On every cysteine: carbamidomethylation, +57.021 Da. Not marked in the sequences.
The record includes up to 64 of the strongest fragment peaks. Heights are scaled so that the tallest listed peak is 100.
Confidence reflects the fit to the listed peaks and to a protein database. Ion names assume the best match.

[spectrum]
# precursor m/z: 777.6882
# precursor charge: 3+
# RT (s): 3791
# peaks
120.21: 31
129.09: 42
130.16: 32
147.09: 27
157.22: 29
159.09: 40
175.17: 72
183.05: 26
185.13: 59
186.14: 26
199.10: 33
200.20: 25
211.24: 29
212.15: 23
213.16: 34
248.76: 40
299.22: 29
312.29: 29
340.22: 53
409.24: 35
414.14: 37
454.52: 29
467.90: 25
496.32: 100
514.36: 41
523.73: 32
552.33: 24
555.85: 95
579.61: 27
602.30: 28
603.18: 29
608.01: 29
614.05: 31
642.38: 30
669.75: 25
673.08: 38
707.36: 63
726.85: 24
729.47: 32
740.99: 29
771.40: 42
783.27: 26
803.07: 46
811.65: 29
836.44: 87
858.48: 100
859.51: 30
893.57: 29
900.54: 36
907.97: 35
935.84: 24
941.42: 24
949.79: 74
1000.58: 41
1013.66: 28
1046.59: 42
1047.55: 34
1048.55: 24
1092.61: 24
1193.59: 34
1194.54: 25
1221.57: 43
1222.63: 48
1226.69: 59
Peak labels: y1 at 175.17; y2 at 312.29; y4 at 496.32; y4^2+ at 248.76; y6 at 771.40; y7 at 900.54; y8 at 1013.66; y9^2+ at 555.85; y10^3+ at 414.14; b5 at 729.47; b6 at 858.48; b9 at 1221.57; b9-18^2+ at 602.30; b8 or y17^2+ at 1092.61; imm(F) at 120.21; b6 isotope at 859.51
Sequence: FRDYFEFSEPLEQM(ox)PSHR, 99%
PTMs: oxidation on M14
Chemical formula: C105H147N27O32S
Monoisotopic mass: 2330.0426 Da
Precursor error: +0.1 ppm
Share of listed intensity explained: 31%
Cleavages seen: 10 of 17
Neutral mass: 2330.043 Da

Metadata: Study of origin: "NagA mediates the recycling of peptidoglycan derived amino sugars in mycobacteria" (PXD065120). The sample was prepared from Mycolicibacterium smegmatis. Recorded for this sample: material: whole cells; medium: Middlebrook 7H9; time: mid-exponential phase (OD600 0.8); genotype: wild type. The protease here was trypsin. Instrument used: Orbitrap Fusion. Expect fragment mass errors of up to 0.5 m/z.